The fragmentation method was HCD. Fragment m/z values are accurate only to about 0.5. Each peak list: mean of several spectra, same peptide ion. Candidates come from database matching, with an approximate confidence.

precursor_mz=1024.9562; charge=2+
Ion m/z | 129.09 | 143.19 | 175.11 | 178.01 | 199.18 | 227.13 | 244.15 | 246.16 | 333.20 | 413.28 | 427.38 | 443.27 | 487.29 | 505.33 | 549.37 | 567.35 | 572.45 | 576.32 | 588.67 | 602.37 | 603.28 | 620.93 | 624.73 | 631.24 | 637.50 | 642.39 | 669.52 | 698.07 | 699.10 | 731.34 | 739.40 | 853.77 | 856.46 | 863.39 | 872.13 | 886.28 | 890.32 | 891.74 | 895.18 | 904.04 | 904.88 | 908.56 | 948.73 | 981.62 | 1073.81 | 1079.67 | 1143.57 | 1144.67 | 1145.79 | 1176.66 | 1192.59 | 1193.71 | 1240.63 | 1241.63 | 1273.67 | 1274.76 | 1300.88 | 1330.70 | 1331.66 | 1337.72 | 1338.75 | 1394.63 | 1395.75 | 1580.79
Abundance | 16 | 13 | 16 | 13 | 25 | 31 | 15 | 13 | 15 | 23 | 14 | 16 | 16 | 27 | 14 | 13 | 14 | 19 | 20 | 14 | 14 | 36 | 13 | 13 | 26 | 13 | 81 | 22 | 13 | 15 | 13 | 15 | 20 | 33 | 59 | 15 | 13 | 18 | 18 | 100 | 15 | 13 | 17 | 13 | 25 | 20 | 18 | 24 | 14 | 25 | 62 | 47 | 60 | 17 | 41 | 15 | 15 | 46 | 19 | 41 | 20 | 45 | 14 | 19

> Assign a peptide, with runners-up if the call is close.
LEPEGEGPPPC[Carbamidomethyl]M[Oxidation]YATASAR
Certainty: 0.99

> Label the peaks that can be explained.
{"y1": 175.11, "y2": 246.16, "y3": 333.20, "y5": 505.33, "y6": 576.32, "y7": 739.40, "y8": 886.28, "y10": 1143.57, "y10++": 572.45, "y11": 1240.63, "y11++": 620.93, "y12": 1337.72, "y12++": 669.52, "y13": 1394.63, "y13++": 698.07, "y15": 1580.79, "y17++": 904.04, "y5-H2O": 487.29, "b6-H2O": 637.50, "y11 13C": 1241.63, "y12 13C": 1338.75, "y13 13C": 1395.75}

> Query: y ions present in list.
y1, y2, y3, y5, y6, y7, y8, y10, y11, y12, y13, y15 and y17.